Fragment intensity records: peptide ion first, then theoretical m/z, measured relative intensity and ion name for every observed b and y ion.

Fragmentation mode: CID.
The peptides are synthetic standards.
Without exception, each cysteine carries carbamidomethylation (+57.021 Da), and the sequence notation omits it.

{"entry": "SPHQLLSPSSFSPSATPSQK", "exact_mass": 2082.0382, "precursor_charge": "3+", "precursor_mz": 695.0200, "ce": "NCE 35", "productMz": [230.132, 275.171, 282.150, 316.174, 322.151, 338.692, 362.203, 382.208, 408.217, 430.735, 450.210, 451.733, 459.256, 474.251, 517.767, 525.267, 560.304, 563.294, 568.783, 591.301, 612.299, 631.341, 634.817, 660.825, 676.378, 683.344, 704.341, 718.373, 726.859, 760.883, 762.378, 763.410, 812.902, 815.426, 817.425, 860.462, 861.428, 881.455, 902.458, 947.495, 968.974, 998.510, 1034.526, 1049.526, 1136.558, 1181.595, 1223.590, 1268.627, 1320.643, 1365.680, 1624.797], "intensity": [4, 14, 7, 3, 4, 8, 10, 5, 373, 5, 11, 137, 184, 20, 18, 49, 141, 34, 43, 209, 50, 81, 999, 200, 118, 175, 41, 99, 67, 34, 105, 108, 288, 804, 85, 24, 17, 23, 225, 25, 94, 16, 39, 30, 12, 50, 4, 95, 1, 1, 1], "annotation": ["y(4)^2", "y(2)", "b(5)^2", "y(6)^2", "b(3)", "b(6)^2", "y(3)", "b(7)^2", "y(8)^2", "b(8)^2", "b(4)", "y(9)^2", "y(4)", "b(9)^2", "b(10)^2", "y(10)^2", "y(5)", "b(5)", "y(11)^2", "b(11)^2", "y(12)^2", "y(6)", "b(12)^2", "y(13)^2", "b(6)", "b(13)^2", "y(14)^2", "y(7)", "b(14)^2", "y(15)^2", "b(15)^2", "b(7)", "b(16)^2", "y(8)", "y(16)^2", "b(8)", "b(17)^2", "y(17)^2", "y(9)", "b(9)", "b(19)^2", "y(19)^2", "b(10)", "y(10)", "y(11)", "b(11)", "y(12)", "b(12)", "y(13)", "b(13)", "b(16)"]}

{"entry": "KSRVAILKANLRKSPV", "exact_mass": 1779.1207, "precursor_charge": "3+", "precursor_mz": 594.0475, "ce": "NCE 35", "productMz": [215.139, 216.134, 236.156, 302.171, 328.216, 350.229, 372.235, 384.758, 407.251, 430.266, 442.769, 448.806, 471.304, 484.324, 506.817, 541.346, 542.341, 563.359, 586.367, 619.901, 655.419, 655.425, 675.938, 699.451, 704.954, 739.986, 768.509, 783.502, 813.494, 826.520, 884.531, 896.604, 967.641, 1012.626, 1081.684, 1125.710], "intensity": [285, 44, 5, 58, 23, 27, 39, 111, 38, 77, 202, 237, 69, 315, 370, 239, 148, 227, 129, 26, 292, 292, 189, 116, 79, 999, 518, 240, 294, 104, 475, 181, 35, 74, 11, 14], "annotation": ["y(2)", "b(2)", "b(4)^2", "y(3)", "b(6)^2", "y(6)^2", "b(3)", "b(7)^2", "y(7)^2", "y(4)", "y(8)^2", "b(8)^2", "b(4)", "b(9)^2", "y(9)^2", "b(10)^2", "b(5)", "y(10)^2", "y(5)", "y(11)^2", "y(12)^2", "b(6)", "b(12)^2", "y(6)", "y(13)^2", "b(13)^2", "b(7)", "b(14)^2", "y(7)", "y(15)^2", "y(8)", "b(8)", "b(9)", "y(9)", "b(10)", "y(10)"]}

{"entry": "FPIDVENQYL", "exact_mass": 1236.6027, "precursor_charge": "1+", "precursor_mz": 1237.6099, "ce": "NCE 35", "productMz": [423.224, 473.239, 537.267, 572.308, 666.309, 701.350, 765.378, 815.393, 880.405, 943.452, 993.489, 1090.542, 1106.515], "intensity": [12, 138, 40, 200, 47, 366, 81, 272, 53, 720, 57, 82, 999], "annotation": ["y(3)", "b(4)", "y(4)", "b(5)", "y(5)", "b(6)", "y(6)", "b(7)", "y(7)", "b(8)", "y(8)", "y(9)", "b(9)"]}

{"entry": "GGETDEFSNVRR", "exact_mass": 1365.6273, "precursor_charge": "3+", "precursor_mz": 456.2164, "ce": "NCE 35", "productMz": [166.114, 175.119, 244.093, 272.669, 316.185, 331.220, 345.140, 389.720, 430.288, 454.241, 460.167, 511.754, 544.331, 562.278, 589.210, 596.765, 626.799, 631.363, 655.310, 736.278, 778.432, 823.310, 937.353, 1123.549], "intensity": [1, 10, 56, 13, 66, 3, 59, 207, 4, 12, 2, 414, 3, 999, 9, 6, 222, 2, 6, 5, 1, 1, 1, 1], "annotation": ["y(2)^2", "y(1)", "b(3)", "y(4)^2", "y(5)^2", "y(2)", "b(4)", "y(6)^2", "y(3)", "y(7)^2", "b(5)", "y(8)^2", "y(4)", "y(9)^2", "b(6)", "b(11)^2", "y(10)^2", "y(5)", "y(11)^2", "b(7)", "y(6)", "b(8)", "b(9)", "y(9)"]}

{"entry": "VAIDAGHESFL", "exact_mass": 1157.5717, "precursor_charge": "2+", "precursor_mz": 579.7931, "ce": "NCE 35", "productMz": [171.113, 279.170, 284.197, 332.674, 366.202, 397.196, 399.224, 438.198, 440.712, 470.261, 494.740, 495.245, 514.246, 527.282, 530.259, 632.304, 664.341, 689.325, 760.362, 793.384, 875.389, 880.416, 988.473, 1027.484, 1059.510], "intensity": [70, 288, 100, 2, 24, 3, 176, 7, 96, 112, 999, 999, 608, 16, 45, 39, 71, 290, 360, 68, 638, 618, 569, 912, 77], "annotation": ["b(2)", "y(2)", "b(3)", "b(7)^2", "y(3)", "b(8)^2", "b(4)", "y(8)^2", "b(9)^2", "b(5)", "y(9)^2", "y(4)", "b(10)^2", "b(6)", "y(10)^2", "y(5)", "b(7)", "y(6)", "y(7)", "b(8)", "y(8)", "b(9)", "y(9)", "b(10)", "y(10)"]}

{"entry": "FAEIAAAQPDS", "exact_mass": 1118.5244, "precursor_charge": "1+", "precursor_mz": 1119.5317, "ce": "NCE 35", "productMz": [318.130, 348.155, 446.188, 461.239, 517.225, 532.277, 588.262, 603.314, 659.299, 674.351, 772.384, 802.409, 899.462, 901.426, 1014.489], "intensity": [4, 9, 31, 22, 6, 42, 25, 152, 27, 316, 13, 999, 20, 8, 31], "annotation": ["y(3)", "b(3)", "y(4)", "b(4)", "y(5)", "b(5)", "y(6)", "b(6)", "y(7)", "b(7)", "y(8)", "b(8)", "b(9)", "y(9)", "b(10)"]}

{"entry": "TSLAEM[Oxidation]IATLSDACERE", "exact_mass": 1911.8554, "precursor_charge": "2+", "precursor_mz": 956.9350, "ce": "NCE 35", "productMz": [302.171, 304.162, 373.208, 433.204, 490.211, 502.251, 576.253, 593.235, 649.286, 664.272, 706.313, 762.370, 770.835, 779.299, 806.353, 833.407, 862.895, 866.331, 883.408, 906.411, 934.455, 979.415, 1047.539, 1080.463, 1134.571, 1151.500, 1249.598, 1264.584, 1320.635, 1411.619, 1480.666, 1540.662, 1609.708, 1611.699, 1724.783, 1765.810], "intensity": [3, 19, 8, 32, 2, 11, 11, 154, 27, 165, 14, 92, 27, 270, 21, 93, 42, 999, 95, 19, 98, 262, 139, 432, 74, 422, 41, 123, 42, 83, 22, 38, 23, 17, 1, 1], "annotation": ["b(3)", "y(2)", "b(4)", "y(3)", "y(8)^2", "b(5)", "y(10)^2", "y(4)", "b(6)", "y(5)", "y(12)^2", "b(7)", "y(13)^2", "y(6)", "y(14)^2", "b(8)", "y(15)^2", "y(7)", "b(16)^2", "y(16)^2", "b(9)", "y(8)", "b(10)", "y(9)", "b(11)", "y(10)", "b(12)", "y(11)", "b(13)", "y(12)", "b(14)", "y(13)", "b(15)", "y(14)", "y(15)", "b(16)"]}

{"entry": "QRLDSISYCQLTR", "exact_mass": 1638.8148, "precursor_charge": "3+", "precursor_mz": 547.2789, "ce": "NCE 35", "productMz": [175.119, 195.129, 257.143, 259.158, 276.167, 285.167, 300.659, 339.174, 357.201, 389.251, 398.251, 400.717, 420.705, 464.221, 482.248, 513.278, 517.309, 520.763, 562.264, 564.279, 600.310, 621.793, 626.293, 677.340, 678.335, 682.835, 713.394, 733.359, 756.385, 800.426, 840.403, 927.435, 963.489, 1040.519, 1123.520, 1127.551, 1251.579], "intensity": [125, 2, 8, 42, 572, 14, 29, 225, 211, 300, 14, 420, 615, 879, 195, 89, 566, 87, 185, 35, 216, 14, 396, 999, 320, 868, 702, 538, 15, 382, 439, 462, 126, 1, 22, 3, 5], "annotation": ["y(1)", "y(3)^2", "b(4)^2", "y(4)^2", "y(2)", "b(2)", "b(5)^2", "y(5)^2", "b(6)^2", "y(3)", "b(3)", "b(7)^2", "y(6)^2", "y(7)^2", "b(8)^2", "b(4)", "y(4)", "y(8)^2", "b(9)^2", "y(9)^2", "b(5)", "y(10)^2", "b(10)^2", "y(5)", "y(11)^2", "b(11)^2", "b(6)", "b(12)^2", "y(12)^2", "b(7)", "y(6)", "y(7)", "b(8)", "y(8)", "b(9)", "y(9)", "b(10)"]}

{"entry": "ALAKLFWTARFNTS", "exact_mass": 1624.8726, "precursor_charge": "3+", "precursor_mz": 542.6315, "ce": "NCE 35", "productMz": [185.128, 207.098, 249.176, 256.166, 321.140, 322.710, 348.177, 384.261, 398.701, 415.750, 466.274, 468.209, 491.741, 497.345, 501.792, 565.275, 579.843, 624.310, 644.413, 653.377, 685.864, 695.347, 710.398, 721.383, 760.922, 796.395, 830.492, 931.540, 1002.577, 1158.678], "intensity": [60, 47, 3, 8, 8, 6, 10, 13, 73, 117, 180, 44, 146, 170, 109, 8, 127, 48, 70, 127, 15, 104, 470, 169, 999, 43, 97, 25, 1, 1], "annotation": ["b(2)", "y(2)", "b(5)^2", "b(3)", "y(3)", "b(6)^2", "y(6)^2", "b(4)", "y(7)^2", "b(7)^2", "b(8)^2", "y(4)", "y(8)^2", "b(5)", "b(9)^2", "y(9)^2", "b(10)^2", "y(5)", "b(6)", "b(11)^2", "y(11)^2", "y(6)", "b(12)^2", "y(12)^2", "b(13)^2", "y(7)", "b(7)", "b(8)", "b(9)", "b(10)"]}

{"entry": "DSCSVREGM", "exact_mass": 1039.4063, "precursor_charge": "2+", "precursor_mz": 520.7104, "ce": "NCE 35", "productMz": [150.058, 203.066, 207.080, 296.150, 336.122, 353.153, 363.097, 417.674, 419.681, 446.185, 450.129, 463.197, 492.223, 549.197, 591.292, 678.324, 705.298, 834.341, 838.355, 891.362, 925.387], "intensity": [42, 64, 67, 7, 97, 34, 157, 13, 999, 122, 77, 97, 772, 70, 317, 683, 299, 161, 153, 195, 1], "annotation": ["y(1)", "b(2)", "y(2)", "y(5)^2", "y(3)", "b(6)^2", "b(3)", "b(7)^2", "y(7)^2", "b(8)^2", "b(4)", "y(8)^2", "y(4)", "b(5)", "y(5)", "y(6)", "b(6)", "b(7)", "y(7)", "b(8)", "y(8)"]}

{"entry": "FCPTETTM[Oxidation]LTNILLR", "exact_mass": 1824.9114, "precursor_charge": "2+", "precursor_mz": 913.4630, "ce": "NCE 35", "productMz": [288.203, 308.106, 401.287, 405.159, 495.294, 506.207, 514.371, 596.342, 628.414, 635.249, 660.863, 711.387, 729.462, 736.297, 759.913, 837.345, 839.929, 842.546, 984.380, 989.581, 1090.629, 1097.464, 1191.677, 1198.512, 1312.555, 1320.719, 1421.767, 1425.639, 1518.820, 1538.723, 1651.807], "intensity": [21, 48, 93, 1, 2, 4, 44, 4, 89, 26, 4, 15, 120, 28, 999, 21, 22, 72, 17, 62, 77, 37, 127, 25, 18, 35, 7, 62, 185, 26, 24], "annotation": ["y(2)", "b(2)", "y(3)", "b(3)", "y(8)^2", "b(4)", "y(4)", "y(10)^2", "y(5)", "b(5)", "y(11)^2", "y(12)^2", "y(6)", "b(6)", "y(13)^2", "b(7)", "y(14)^2", "y(7)", "b(8)", "y(8)", "y(9)", "b(9)", "y(10)", "b(10)", "b(11)", "y(11)", "y(12)", "b(12)", "y(13)", "b(13)", "b(14)"]}

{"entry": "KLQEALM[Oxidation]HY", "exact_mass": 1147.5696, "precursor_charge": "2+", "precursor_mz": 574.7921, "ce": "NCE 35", "productMz": [182.081, 242.186, 250.147, 290.133, 319.140, 325.652, 342.208, 370.245, 390.173, 415.726, 454.203, 466.175, 484.255, 499.287, 510.745, 570.325, 579.260, 650.297, 683.409, 779.339, 830.444, 907.398, 967.503, 1020.482], "intensity": [48, 97, 4, 6, 526, 37, 24, 82, 14, 43, 36, 269, 999, 104, 58, 1, 18, 241, 235, 222, 571, 228, 85, 409], "annotation": ["y(1)", "b(2)", "b(4)^2", "y(4)^2", "y(2)", "y(5)^2", "b(6)^2", "b(3)", "y(6)^2", "b(7)^2", "y(7)^2", "y(3)", "b(8)^2", "b(4)", "y(8)^2", "b(5)", "y(4)", "y(5)", "b(6)", "y(6)", "b(7)", "y(7)", "b(8)", "y(8)"]}

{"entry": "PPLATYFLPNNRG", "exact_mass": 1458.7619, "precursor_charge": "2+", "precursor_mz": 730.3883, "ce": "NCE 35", "productMz": [232.140, 308.197, 335.685, 346.183, 379.234, 409.219, 460.226, 480.282, 541.275, 557.279, 633.336, 643.345, 670.363, 681.862, 692.872, 790.413, 817.432, 903.497, 980.495, 1000.550, 1081.542, 1114.593, 1152.580, 1228.636, 1265.664, 1362.716], "intensity": [4, 103, 4, 13, 197, 9, 22, 82, 77, 999, 14, 121, 412, 225, 175, 99, 650, 332, 446, 14, 388, 10, 348, 13, 119, 101], "annotation": ["y(2)", "b(3)", "y(6)^2", "y(3)", "b(4)", "y(7)^2", "y(4)", "b(5)", "y(9)^2", "y(5)", "y(11)^2", "b(6)", "y(6)", "y(12)^2", "b(12)^2", "b(7)", "y(7)", "b(8)", "y(8)", "b(9)", "y(9)", "b(10)", "y(10)", "b(11)", "y(11)", "y(12)"]}

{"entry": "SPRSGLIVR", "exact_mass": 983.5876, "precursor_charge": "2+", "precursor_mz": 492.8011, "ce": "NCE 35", "productMz": [175.119, 185.092, 243.127, 250.681, 274.187, 279.192, 341.193, 356.211, 387.271, 400.759, 405.745, 428.225, 449.285, 500.355, 557.377, 598.331, 644.409, 711.415, 800.510, 810.483], "intensity": [789, 55, 11, 7, 97, 30, 94, 69, 104, 343, 130, 238, 256, 50, 232, 245, 892, 695, 21, 999], "annotation": ["y(1)", "b(2)", "b(5)^2", "y(4)^2", "y(2)", "y(5)^2", "b(3)", "b(7)^2", "y(3)", "y(7)^2", "b(8)^2", "b(4)", "y(8)^2", "y(4)", "y(5)", "b(6)", "y(6)", "b(7)", "y(7)", "b(8)"]}